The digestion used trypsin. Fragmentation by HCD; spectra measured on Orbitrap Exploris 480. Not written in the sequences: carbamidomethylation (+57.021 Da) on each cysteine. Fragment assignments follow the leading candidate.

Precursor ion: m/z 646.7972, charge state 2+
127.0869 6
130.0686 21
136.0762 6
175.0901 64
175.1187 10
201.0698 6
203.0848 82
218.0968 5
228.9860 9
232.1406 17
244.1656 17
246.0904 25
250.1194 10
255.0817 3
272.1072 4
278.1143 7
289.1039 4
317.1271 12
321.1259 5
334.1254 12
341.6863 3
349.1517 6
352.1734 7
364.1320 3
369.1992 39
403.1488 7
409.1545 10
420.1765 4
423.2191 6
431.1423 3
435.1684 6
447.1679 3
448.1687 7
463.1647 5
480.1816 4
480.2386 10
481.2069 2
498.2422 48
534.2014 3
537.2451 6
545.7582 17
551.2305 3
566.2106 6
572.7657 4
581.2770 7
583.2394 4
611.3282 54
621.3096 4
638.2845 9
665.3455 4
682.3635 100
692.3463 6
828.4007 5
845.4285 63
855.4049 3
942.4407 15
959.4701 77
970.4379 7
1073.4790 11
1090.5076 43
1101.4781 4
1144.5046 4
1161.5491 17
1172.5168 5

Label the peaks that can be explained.
Y immonium 136.0762; a2 175.0901; y1 175.1187; b2 203.0848; internal MN-CO 218.0968; y2 232.1406; internal MN 246.0904; internal NY-CO 250.1194; internal NY 278.1143; internal AMN 317.1271; b3 334.1254; y6²⁺ 341.6863; internal NYA 349.1517; y3-NH3 352.1734; y3 369.1992; internal MNY 409.1545; a4 420.1765; y7²⁺ 423.2191; b4-NH3 431.1423; b4 448.1687; y8²⁺ 480.2386; y4 498.2422; y9-NH3²⁺ 537.2451; y9²⁺ 545.7582; b10-NH3²⁺ 551.2305; y10-NH3²⁺ 572.7657; y10²⁺ 581.2770; y5 611.3282; p-NH3²⁺ 638.2845; y6 682.3635; y7-NH3 828.4007; y7 845.4285; y8-NH3 942.4407; y8 959.4701; y9-NH3 1073.4790; y9 1090.5076; y10 1161.5491

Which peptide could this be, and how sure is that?
MAMNYAIEHGR [99%]

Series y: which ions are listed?
y1, y2, y3, y4, y5, y6, y7, y8, y9 and y10.

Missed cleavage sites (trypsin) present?
No missed cleavages.

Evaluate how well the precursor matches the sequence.
By calculation the m/z is 646.7974, which means an error of -0.2 ppm.